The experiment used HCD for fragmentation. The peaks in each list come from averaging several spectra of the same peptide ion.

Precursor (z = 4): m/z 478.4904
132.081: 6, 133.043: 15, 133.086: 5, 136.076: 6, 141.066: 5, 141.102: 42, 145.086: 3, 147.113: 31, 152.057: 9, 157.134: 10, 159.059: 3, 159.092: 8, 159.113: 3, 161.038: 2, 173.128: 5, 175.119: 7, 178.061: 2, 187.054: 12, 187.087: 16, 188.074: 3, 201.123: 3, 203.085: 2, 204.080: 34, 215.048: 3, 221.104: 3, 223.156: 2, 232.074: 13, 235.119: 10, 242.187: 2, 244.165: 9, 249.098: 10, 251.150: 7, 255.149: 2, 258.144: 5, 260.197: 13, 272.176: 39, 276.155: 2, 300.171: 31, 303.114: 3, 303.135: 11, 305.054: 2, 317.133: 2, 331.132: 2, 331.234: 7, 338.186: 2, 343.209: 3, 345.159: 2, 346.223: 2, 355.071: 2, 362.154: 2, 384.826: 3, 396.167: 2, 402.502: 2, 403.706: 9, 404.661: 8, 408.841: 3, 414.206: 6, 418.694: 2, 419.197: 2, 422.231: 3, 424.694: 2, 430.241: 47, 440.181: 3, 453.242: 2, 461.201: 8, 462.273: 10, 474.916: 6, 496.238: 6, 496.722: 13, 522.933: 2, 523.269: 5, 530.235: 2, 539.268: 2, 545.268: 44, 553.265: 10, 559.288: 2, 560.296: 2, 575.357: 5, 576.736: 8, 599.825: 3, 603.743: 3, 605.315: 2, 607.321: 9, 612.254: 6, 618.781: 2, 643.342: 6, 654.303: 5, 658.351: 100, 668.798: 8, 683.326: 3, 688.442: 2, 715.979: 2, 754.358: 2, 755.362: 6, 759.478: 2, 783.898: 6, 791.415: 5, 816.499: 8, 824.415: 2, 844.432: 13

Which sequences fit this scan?
C(cam)AISGHSMGGHGALIMALK - 99%

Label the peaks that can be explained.
a1 at 133.043, y1 at 147.113, a2 at 204.080, b2 at 232.074, y2-H2O at 242.187, int. ISG at 258.144, y2 at 260.197, y3 at 331.234, b3 at 345.159, b12(3+) at 384.826, y4 at 462.273, y14(3+) at 474.916, y16(3+) at 522.933, y5 at 575.357, b12(2+) at 576.736, y12(2+) at 599.825, b13(2+) at 612.254, y13(2+) at 643.342, b14(2+) at 668.798, y6 at 688.442, y7 at 759.478, y16(2+) at 783.898, y8 at 816.499